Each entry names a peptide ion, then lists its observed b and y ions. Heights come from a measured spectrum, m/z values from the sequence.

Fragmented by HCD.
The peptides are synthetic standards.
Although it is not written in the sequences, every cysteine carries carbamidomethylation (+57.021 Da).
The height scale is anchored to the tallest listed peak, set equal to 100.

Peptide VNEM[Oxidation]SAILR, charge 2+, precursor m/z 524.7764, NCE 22
(175.119, 53%) "y1" | (214.119, 71%) "b2" | (288.203, 42%) "y2" |
(343.161, 18%) "b3" | (401.287, 19%) "y3" | (418.221, 40%) "y7^2" |
(472.324, 12%) "y4" | (475.242, 69%) "y8^2" | (490.197, 10%) "b4" |
(559.356, 51%) "y5" | (706.392, 52%) "y6" | (835.434, 100%) "y7" |
(949.477, 21%) "y8"

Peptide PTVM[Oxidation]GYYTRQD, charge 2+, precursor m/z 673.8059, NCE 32
(134.045, 2%) "y1" | (199.108, 61%) "b2" | (262.103, 11%) "y2" |
(298.176, 23%) "b3" | (418.204, 12%) "y3" | (445.212, 19%) "b4" |
(502.233, 6%) "b5" | (519.252, 20%) "y4" | (525.221, 12%) "y8^2" |
(543.258, 8%) "b9^2" | (574.756, 7%) "y9^2" | (607.287, 6%) "b10^2" |
(625.280, 2%) "y10^2" | (665.296, 16%) "b6" | (682.315, 42%) "y5" |
(828.360, 2%) "b7" | (845.379, 20%) "y6" | (902.400, 100%) "y7" |
(929.407, 1%) "b8" | (1049.436, 56%) "y8" | (1085.508, 13%) "b9" |
(1148.504, 29%) "y9" | (1249.552, 19%) "y10"

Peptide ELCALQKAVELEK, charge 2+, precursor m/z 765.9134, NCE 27
(147.113, 35%) "y1" | (243.134, 16%) "b2" | (276.155, 37%) "y2" |
(389.239, 32%) "y3" | (403.165, 24%) "b3" | (457.742, 2%) "b8^2" |
(474.202, 27%) "b4" | (507.276, 6%) "b9^2" | (518.282, 30%) "y4" |
(529.316, 2%) "y9^2" | (564.835, 7%) "y10^2" | (571.797, 7%) "b10^2" |
(587.286, 19%) "b5" | (617.350, 16%) "y5" | (628.339, 3%) "b11^2" |
(644.850, 100%) "y11^2" | (688.388, 33%) "y6" | (692.861, 3%) "b12^2" |
(701.392, 25%) "y12^2" | (715.344, 14%) "b6" | (816.483, 38%) "y7" |
(843.439, 3%) "b7" | (914.476, 12%) "b8" | (944.541, 47%) "y8" |
(1013.545, 26%) "b9" | (1057.625, 36%) "y9" | (1128.662, 31%) "y10" |
(1142.587, 25%) "b10" | (1255.672, 14%) "b11" | (1288.693, 21%) "y11" |
(1384.714, 12%) "b12"

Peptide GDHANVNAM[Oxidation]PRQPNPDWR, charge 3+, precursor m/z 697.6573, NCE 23
(310.115, 21%) "b3" | (361.198, 78%) "y2" | (381.152, 15%) "b4" |
(495.195, 7%) "b5" | (583.297, 5%) "y9^2" | (594.263, 9%) "b6" |
(749.354, 19%) "y12^2" | (784.374, 3%) "y6" | (798.889, 6%) "y13^2" |
(855.910, 42%) "y14^2" | (865.887, 100%) "b16^2" | (891.429, 42%) "y15^2" |
(926.378, 6%) "b9"